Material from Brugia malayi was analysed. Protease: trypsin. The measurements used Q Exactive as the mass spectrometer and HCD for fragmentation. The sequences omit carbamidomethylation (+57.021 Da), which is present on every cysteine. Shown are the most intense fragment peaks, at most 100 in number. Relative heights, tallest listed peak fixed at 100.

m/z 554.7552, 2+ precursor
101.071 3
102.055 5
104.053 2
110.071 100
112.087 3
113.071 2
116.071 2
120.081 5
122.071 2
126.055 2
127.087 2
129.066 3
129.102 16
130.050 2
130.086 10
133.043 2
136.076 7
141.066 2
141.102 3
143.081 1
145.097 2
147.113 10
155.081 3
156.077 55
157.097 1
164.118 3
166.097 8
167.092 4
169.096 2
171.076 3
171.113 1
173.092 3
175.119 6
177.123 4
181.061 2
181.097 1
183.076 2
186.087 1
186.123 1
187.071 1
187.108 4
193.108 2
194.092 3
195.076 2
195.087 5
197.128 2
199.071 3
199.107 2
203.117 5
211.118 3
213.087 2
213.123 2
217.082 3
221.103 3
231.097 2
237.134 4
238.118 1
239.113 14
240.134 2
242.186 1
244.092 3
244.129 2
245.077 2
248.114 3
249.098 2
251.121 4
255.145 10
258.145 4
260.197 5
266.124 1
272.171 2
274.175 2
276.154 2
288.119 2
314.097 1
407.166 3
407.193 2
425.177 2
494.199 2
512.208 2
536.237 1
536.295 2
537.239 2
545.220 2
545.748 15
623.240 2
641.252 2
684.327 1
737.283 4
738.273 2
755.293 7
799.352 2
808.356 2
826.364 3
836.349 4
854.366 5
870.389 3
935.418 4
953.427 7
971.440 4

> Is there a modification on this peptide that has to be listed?
No, none to report.

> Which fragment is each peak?
ion	m/z
y1	156.077
y2	255.145
y6	684.327
y7	799.352
y8	870.389
y9	971.440
b2	239.113
b4	425.177
b5	512.208
b6	641.252
b7	755.293
b8	854.366
b9	953.427
y2-H2O	237.134
b2-H2O	221.103
b4-H2O	407.166
b5-H2O	494.199
b6-H2O	623.240
b7-H2O	737.283
b7-NH3	738.273
b8-H2O	836.349
b9-H2O	935.418
a2	211.118
a8	826.364
precursor-H2O(2+)	545.748
internal TA-CO	145.097
internal TA-H2O	155.081
internal TA	173.092
internal AD	187.071
internal SE-H2O	199.071
internal SE	217.082
internal EN	244.092
internal TAD	288.119
imm. E	102.055
imm. H	110.071

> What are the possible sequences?
HTADSENVVH
Estimated confidence: 0.99

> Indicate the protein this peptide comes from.
Endoplasmic reticulum transmembrane protein (Bm6822, A0A0K0JPS3), residues 103 to 112; number of other genes with the same peptide: 1.

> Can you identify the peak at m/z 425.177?
The peak at m/z 425.177 comes from b4, that is, the first 4 residues (HTAD), charge 1+.

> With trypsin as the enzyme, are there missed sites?
No missed sites.